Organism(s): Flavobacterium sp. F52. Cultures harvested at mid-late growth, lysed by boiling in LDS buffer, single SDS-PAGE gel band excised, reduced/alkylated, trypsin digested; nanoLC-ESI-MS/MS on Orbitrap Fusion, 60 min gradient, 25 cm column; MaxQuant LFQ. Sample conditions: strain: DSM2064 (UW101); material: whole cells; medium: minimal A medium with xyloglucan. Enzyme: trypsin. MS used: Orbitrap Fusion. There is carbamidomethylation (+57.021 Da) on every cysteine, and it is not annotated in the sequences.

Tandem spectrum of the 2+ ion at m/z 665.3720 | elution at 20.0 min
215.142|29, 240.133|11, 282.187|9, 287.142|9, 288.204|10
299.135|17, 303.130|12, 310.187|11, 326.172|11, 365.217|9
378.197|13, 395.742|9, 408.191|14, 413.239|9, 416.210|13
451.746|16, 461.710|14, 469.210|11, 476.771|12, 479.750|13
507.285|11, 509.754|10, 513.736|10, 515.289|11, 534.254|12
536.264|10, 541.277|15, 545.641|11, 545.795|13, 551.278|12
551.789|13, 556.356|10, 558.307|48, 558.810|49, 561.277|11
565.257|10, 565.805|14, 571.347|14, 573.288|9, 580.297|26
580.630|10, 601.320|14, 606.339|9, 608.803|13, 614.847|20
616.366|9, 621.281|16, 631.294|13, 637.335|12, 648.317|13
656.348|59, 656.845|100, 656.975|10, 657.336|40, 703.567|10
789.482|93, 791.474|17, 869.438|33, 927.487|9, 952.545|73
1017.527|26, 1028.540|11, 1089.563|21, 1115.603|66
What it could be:
1. TIYYSTNIVKK | 0.90
Calculated monoisotopic mass: 1328.7340 Da; Precursor error: -3.4 ppm; Bonds covered: 4 of 10; Observed mass: 1328.729 Da
Labelled peaks: 215.14 = b2, 303.13 = STN internal, 378.20 = b3, 416.21 = STNI internal, 476.77 = y8^2, 558.31 = y9^2, 558.81 = y9^2 isotope, 606.34 = y10-17^2, 614.85 = y10^2, 789.48 = y7, 952.55 = y8, 1115.60 = y9